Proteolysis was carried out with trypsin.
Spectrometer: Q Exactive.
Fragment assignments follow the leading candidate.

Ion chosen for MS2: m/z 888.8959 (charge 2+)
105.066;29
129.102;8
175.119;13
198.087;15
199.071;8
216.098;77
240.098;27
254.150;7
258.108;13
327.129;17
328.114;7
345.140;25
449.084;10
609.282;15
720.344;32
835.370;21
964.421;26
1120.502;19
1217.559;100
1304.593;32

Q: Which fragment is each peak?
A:
m/z 1217.559: y11
m/z 216.098: b2
m/z 720.344: y6
m/z 1304.593: y12
m/z 240.098: int(QE-H2O)
m/z 964.421: y8
m/z 345.140: b3
m/z 835.370: y7
m/z 1120.502: y10
m/z 327.129: b3-H2O
m/z 198.087: b2-H2O
m/z 609.282: y11^2
m/z 175.119: y1
m/z 258.108: int(QE)
m/z 199.071: b2-NH3
m/z 254.150: int(PGV)
m/z 328.114: b3-NH3

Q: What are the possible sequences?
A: SQEQSPGVEDANC[+57.0215]VTR, probability 99%